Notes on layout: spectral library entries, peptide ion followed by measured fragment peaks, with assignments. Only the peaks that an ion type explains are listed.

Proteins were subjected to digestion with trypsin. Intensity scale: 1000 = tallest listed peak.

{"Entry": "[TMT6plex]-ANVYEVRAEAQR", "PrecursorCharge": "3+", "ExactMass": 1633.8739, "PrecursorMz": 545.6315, "data": {"1104.543": [162, "y9-NH3"], "941.477": [144, "y8-NH3"], "812.434": [222, "y7-NH3"], "806.422": [564, "b5"], "778.429": [136, "a5"], "730.883": [149, "b11++"], "713.366": [252, "y6-NH3"], "677.380": [398, "b4"], "631.341": [284, "b9++"], "574.293": [509, "y5"], "531.299": [209, "b7++"], "514.318": [982, "b3"], "503.255": [141, "y4"], "486.323": [372, "a3"], "456.256": [104, "EVRA internal"], "415.236": [980, "y7++"], "374.214": [366, "y3"], "357.186": [134, "y3-NH3"], "301.206": [230, "b1"], "273.212": [110, "a1"], "230.170": [684, "whole tag"], "175.119": [1000, "y1"], "158.092": [241, "y1-NH3"], "136.076": [891, "immonium Y"], "112.087": [231, "immonium R-NH3"]}}
P(correct): 99%

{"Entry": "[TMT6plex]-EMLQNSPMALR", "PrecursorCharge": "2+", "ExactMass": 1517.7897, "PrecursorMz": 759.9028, "data": {"1029.548": [175, "y9"], "932.467": [250, "b6"], "916.466": [184, "y8"], "914.457": [154, "b6-H2O"], "845.437": [247, "b5"], "788.407": [142, "y7"], "751.391": [107, "p-NH3++"], "731.395": [347, "b4"], "603.336": [340, "b3"], "587.334": [141, "y5"], "575.344": [110, "a3"], "490.252": [464, "b2"], "462.258": [132, "a2"], "359.212": [560, "b1"], "342.214": [93, "y3-NH3"], "331.218": [278, "a1"], "300.137": [163, "PMA internal"], "230.170": [1000, "whole tag"], "229.100": [89, "PM internal"], "175.119": [609, "y1"], "158.092": [122, "y1-NH3"]}}
P(correct): 99%

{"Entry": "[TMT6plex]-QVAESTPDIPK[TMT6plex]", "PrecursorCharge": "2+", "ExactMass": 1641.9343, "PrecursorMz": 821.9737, "data": {"1186.640": [22, "y9"], "1170.615": [62, "b9"], "1142.616": [24, "a9"], "1057.533": [273, "b8"], "986.566": [36, "y7"], "899.536": [32, "y6"], "845.455": [155, "b6"], "827.446": [81, "b6-H2O"], "817.460": [53, "a6"], "798.490": [197, "y5"], "744.407": [174, "b5"], "726.396": [42, "b5-H2O"], "716.411": [27, "a5"], "657.375": [221, "b4"], "629.381": [47, "a4"], "586.411": [279, "y3"], "568.401": [38, "y3-H2O"], "528.333": [176, "b3"], "500.338": [22, "a3"], "473.327": [1000, "y2"], "457.296": [252, "b2"], "429.302": [65, "a2"], "376.275": [226, "y1"], "358.228": [483, "b1"], "330.233": [167, "a1"], "230.170": [466, "whole tag"], "213.087": [47, "PD internal"]}}
P(correct): 99%

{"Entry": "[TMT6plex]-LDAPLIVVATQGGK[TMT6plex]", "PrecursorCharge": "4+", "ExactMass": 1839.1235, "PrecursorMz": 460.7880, "data": {"852.537": [315, "b6"], "739.453": [636, "b5"], "711.459": [148, "a5"], "626.372": [140, "b4"], "601.349": [237, "y4-NH3"], "529.316": [1000, "b3"], "490.318": [777, "y3"], "458.280": [584, "b2"], "433.296": [359, "y2"], "376.275": [640, "y1"], "230.170": [675, "whole tag"], "217.152": [148, "y2++"]}}
P(correct): 99%